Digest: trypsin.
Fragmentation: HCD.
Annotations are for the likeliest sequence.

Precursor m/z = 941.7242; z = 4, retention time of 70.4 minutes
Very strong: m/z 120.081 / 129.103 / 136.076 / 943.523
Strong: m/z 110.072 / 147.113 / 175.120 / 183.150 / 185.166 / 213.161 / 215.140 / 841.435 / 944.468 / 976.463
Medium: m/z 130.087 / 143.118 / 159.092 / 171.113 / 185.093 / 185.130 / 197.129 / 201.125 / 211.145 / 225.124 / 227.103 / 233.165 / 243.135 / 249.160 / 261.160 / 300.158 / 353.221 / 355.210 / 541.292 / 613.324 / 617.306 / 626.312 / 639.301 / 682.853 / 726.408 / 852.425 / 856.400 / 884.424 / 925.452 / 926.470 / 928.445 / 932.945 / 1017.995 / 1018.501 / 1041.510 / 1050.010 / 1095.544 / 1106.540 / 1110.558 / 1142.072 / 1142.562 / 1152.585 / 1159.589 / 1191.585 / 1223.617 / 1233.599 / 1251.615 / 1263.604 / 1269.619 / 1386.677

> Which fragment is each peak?
120.081: immonium F; 136.076: immonium Y; 129.103: y1-18; 110.072: immonium H; 976.463: y17^2; 185.166: a2; 213.161: b2; 215.140: TI internal; 147.113: y1; 841.435: b8; 944.468: y17-64^2; 1050.010: y18^2; 1223.617: y11; 159.092: immonium W; 1152.585: y10; 1251.615: b12-18; 884.424: y15^2; 613.324: b6; 1018.501: y18-64^2 13C; 1106.540: y19^2; 1191.585: y21^2; 171.113: VA internal; 1269.619: b12; 130.087: y1-17; 225.124: LE-18 internal; 197.129: TI-18 internal; 201.125: y2-17; 1142.072: y20^2; 143.118: VA-28 internal; 1095.544: y9; 227.103: PE internal; 355.210: y3; 185.093: PS internal; 233.165: IF-28 internal; 1017.995: y18-64^2; 261.160: IF internal; 726.408: b7; 1159.589: y21-64^2; 852.425: y15-64^2; 541.292: y4; 1386.677: y12; 243.135: LE internal; 185.130: AI internal

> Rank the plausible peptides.
VLEDGVLDPETTIVAIFPSPM(ox)HYAGPTEVQWHAK
Assignment confidence: 0.85
Other contenders: VLEDGVLDPETTIVAIFPSP(ox)MHYAGPTEVQWHAK - 0.05; VLEDGVLDPETTIVAIFPSPMH(ox)YAGPTEVQWHAK - 0.05

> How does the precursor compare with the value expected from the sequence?
By calculation the m/z is 941.7224, which means an error of +1.9 ppm.

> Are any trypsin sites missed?
None.

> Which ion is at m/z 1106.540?
At m/z 1106.540: y19^2, corresponding to the last 19 residues (IFPSPMHYAGPTEVQWHAK), charge 2+.